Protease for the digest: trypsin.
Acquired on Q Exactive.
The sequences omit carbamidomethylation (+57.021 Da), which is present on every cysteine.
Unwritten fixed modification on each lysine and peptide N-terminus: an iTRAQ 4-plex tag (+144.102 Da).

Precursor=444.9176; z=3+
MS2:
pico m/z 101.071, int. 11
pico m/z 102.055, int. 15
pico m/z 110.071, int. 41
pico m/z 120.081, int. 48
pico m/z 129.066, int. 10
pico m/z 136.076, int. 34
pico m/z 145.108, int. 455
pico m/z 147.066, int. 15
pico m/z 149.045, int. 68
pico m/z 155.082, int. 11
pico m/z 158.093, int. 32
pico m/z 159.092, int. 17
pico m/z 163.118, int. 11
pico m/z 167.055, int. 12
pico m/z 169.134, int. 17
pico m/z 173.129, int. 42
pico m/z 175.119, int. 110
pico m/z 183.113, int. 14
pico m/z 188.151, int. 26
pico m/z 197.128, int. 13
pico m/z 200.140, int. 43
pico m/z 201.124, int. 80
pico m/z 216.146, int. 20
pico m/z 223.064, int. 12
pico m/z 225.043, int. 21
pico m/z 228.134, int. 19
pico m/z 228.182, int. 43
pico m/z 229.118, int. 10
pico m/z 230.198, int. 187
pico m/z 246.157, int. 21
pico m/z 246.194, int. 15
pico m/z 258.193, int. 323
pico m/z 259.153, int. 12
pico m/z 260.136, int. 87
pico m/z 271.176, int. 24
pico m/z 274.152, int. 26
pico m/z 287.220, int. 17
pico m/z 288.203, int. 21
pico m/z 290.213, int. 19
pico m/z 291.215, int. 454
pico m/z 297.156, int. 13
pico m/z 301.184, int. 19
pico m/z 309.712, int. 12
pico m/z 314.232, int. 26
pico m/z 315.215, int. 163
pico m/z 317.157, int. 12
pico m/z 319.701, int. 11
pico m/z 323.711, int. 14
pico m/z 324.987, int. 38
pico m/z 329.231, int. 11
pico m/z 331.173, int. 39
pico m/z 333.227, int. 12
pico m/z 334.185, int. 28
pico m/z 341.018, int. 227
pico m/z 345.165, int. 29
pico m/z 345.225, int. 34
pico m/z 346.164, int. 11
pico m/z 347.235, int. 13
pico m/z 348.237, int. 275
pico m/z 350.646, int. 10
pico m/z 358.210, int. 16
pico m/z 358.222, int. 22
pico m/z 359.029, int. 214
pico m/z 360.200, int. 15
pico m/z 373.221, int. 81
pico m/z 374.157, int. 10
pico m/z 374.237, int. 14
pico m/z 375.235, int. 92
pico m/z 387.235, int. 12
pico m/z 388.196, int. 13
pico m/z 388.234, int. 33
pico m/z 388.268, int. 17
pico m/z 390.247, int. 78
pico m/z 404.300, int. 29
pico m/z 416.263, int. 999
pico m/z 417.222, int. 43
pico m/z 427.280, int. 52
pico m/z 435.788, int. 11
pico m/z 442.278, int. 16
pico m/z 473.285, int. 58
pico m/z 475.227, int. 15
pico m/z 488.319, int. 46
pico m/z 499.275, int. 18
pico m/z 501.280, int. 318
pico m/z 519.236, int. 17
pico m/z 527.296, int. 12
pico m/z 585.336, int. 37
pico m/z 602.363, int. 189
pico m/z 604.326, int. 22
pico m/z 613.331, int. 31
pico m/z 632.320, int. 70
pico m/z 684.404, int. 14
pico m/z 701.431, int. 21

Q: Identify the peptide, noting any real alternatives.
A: DLQMVNISLR
Match confidence: confident

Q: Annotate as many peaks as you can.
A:
101.07 → imm. Q
145.11 → intact tag
158.09 → y1-17
175.12 → y1
260.14 → b1
271.18 → y2-17
288.20 → y2
345.23 → a2
358.21 → y3-17
373.22 → b2
375.24 → y3
473.29 → a3
488.32 → y4
501.28 → b3
585.34 → y5-17
602.36 → y5
604.33 → a4
632.32 → b4
684.40 → y6-17
701.43 → y6

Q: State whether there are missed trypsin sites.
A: Missed sites: 0.

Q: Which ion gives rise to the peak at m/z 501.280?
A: The peak at m/z 501.280 belongs to b3, i.e. the first 3 residues (DLQ), charge 1+.

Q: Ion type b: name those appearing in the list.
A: b1, b2, b3 and b4.

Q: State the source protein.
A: Prohibitin-2 (Phb2, O35129), residues 98 to 107.